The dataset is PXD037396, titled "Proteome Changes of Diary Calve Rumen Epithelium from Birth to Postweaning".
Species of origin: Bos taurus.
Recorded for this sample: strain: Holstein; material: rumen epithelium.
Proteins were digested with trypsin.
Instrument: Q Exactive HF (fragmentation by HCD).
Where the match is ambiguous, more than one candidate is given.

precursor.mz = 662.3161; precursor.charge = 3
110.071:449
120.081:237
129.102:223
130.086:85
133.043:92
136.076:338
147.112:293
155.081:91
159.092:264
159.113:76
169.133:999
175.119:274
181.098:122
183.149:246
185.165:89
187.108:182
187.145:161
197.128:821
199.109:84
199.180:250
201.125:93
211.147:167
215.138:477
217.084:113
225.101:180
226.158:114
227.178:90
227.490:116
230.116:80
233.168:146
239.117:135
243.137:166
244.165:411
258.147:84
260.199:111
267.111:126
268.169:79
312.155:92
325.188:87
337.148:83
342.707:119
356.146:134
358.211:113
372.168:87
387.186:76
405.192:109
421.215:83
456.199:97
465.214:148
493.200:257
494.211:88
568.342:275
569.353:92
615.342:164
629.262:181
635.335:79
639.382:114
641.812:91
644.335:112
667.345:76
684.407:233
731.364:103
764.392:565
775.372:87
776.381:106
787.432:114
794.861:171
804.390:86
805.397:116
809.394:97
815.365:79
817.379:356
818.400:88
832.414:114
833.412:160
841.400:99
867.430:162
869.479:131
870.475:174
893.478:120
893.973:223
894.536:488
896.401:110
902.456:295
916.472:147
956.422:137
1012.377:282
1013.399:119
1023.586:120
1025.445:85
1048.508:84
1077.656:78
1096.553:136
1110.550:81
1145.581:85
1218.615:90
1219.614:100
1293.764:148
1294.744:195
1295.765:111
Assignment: ELSEIMHEQIC[Carbamidomethyl]PLEEK [90%]
Chemical formula: C84H137N21O30S2 | Intensity explained: 15% | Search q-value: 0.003 | Protein: Dedicator of cytokinesis 9 (DOCK9, A0AAA9RS28) | Taxon: Bos taurus | Precursor neutral mass: 1983.926 Da
Identified fragments: 110.07 (imm. H) | 129.10 (y_1-H2O) | 130.09 (y_1-NH3) | 133.04 (imm. C(cam)) | 147.11 (y_1) | 215.14 (a_2) | 243.14 (b_2) | 258.15 (y_2-H2O) | 312.16 (b_3-H2O) | 387.19 (y_3-H2O) | 405.19 (y_3) | 615.34 (y_5) | 641.81 (y_10++) | 775.37 (y_6) | 1145.58 (y_9)